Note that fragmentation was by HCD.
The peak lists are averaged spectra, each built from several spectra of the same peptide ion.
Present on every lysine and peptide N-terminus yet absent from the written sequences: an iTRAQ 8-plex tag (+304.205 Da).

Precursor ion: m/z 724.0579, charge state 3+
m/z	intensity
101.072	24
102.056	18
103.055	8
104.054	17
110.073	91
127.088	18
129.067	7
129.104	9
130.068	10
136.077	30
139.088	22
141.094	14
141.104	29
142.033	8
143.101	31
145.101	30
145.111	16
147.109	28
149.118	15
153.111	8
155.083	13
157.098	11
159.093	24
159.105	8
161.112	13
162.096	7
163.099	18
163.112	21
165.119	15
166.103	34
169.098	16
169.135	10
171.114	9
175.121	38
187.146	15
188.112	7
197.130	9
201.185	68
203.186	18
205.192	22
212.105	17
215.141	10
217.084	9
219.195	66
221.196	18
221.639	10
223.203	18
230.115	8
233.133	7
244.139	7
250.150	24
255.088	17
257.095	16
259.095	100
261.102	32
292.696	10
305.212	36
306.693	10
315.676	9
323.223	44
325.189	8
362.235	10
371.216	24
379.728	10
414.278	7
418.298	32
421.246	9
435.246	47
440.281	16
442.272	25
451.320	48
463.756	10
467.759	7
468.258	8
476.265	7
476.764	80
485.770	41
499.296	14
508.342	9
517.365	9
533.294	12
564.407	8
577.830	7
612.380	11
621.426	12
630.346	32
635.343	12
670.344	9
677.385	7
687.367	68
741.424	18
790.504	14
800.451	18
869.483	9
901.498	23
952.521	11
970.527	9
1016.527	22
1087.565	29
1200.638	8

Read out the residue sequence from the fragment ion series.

Taking the precursor at m/z 724.0579 with its charge of 3+, we get a neutral mass of 2169.152 Da.

y fragments, read from the C-terminus, starting with one water and one proton (19.018):
y1 175.121: +156.103 = R
y(n) 476.265: +301.144 = a gap, not read here
y(n) 533.294: +57.029 = G
y(n) 630.346: +97.052 = P
y(n) 687.367: +57.021 = G
y(n) 800.451: +113.084 = L/I
y(n) 901.498: +101.047 = T
y(n) 1016.527: +115.029 = D
y(n) 1087.565: +71.038 = A
y(n) 1200.638: +113.073 = L/I
Mass difference, last y ion to MH+: 969.52 = a gap, not read here

b fragments, read from the N-terminus, starting with one proton (1.007):
b1 442.272: +441.265 = H with the terminal +304.21
b2 499.296: +57.024 = G
b3 612.380: +113.084 = L/I
b4 741.424: +129.044 = E
b5 869.483: +128.059 = Q
b6 970.527: +101.044 = T

Reading, N- to C-terminus: HGLEQTLADTLGPG(301.144 Da)R (unresolved stretches are given as masses). L = Leu or Ile.

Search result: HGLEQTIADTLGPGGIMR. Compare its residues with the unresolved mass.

- GIM: calculated 301.146, observed 301.144
Calculated mass 2169.152 Da; observed 2169.152 Da.

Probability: 99%
Annotation:
immonium H 110.07
b6-H2O++ 476.76
y7 687.37
b5++ 435.25
b6++ 485.77
y1 175.12
tag ion 305.21
y6 630.35
y11 1087.57
b1 442.27
immonium Q 101.07
b4++ 371.22
b2++ 250.15
y9 901.50
y10 1016.53
y8 800.45
immonium E 102.06
b4 741.42
immonium M 104.05
GPG internal 212.11
b2 499.30
b9++ 635.34
y5 533.29
b3 612.38
b6-H2O 952.52
b3++ 306.69
b1++ 221.64
b6 970.53
y7-NH3 670.34
b5 869.48
y6++ 315.68
LGPG internal 325.19
y12 1200.64
a1 414.28
y4 476.27
b8++ 577.83